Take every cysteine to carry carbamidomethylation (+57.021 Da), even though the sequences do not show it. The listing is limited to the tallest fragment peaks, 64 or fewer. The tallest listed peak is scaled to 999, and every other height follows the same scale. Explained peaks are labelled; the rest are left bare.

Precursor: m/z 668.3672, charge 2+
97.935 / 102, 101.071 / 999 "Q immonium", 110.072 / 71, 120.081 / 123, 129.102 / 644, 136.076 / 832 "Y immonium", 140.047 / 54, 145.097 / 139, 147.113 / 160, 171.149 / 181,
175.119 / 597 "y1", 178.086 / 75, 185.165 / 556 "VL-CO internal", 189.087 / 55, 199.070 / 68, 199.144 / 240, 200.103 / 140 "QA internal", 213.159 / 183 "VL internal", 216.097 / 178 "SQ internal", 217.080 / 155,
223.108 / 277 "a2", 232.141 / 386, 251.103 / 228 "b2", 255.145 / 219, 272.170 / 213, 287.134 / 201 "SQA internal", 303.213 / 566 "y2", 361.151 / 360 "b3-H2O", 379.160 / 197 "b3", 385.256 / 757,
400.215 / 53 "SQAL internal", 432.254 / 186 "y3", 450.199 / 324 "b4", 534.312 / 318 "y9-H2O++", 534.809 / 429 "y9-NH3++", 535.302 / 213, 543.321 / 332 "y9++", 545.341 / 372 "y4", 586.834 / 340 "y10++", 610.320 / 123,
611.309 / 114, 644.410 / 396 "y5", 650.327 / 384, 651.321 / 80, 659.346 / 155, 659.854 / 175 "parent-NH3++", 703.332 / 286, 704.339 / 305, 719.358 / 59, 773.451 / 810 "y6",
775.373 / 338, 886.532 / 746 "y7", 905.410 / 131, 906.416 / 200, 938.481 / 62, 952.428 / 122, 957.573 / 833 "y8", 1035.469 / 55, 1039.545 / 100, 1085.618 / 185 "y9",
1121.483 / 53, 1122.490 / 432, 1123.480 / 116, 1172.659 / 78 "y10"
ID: YSQALEVLEKR, 99%
PTMs: none
Elemental formula: C59H98N16O19
Mass error: +0.3 ppm
Share of listed intensity explained: 61%
Bonds covered: 10 of 10
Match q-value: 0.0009
Source protein: Nuclear autoantigenic sperm protein (NEMVEDRAFT_v1g245662, A7SJG6)
Residues: 297-307
Species: Nematostella vectensis

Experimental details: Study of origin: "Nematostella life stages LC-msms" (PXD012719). This sample is of Nematostella vectensis origin. Protein cleavage by trypsin. Instrument used: Q Exactive. Fragmentation used: HCD.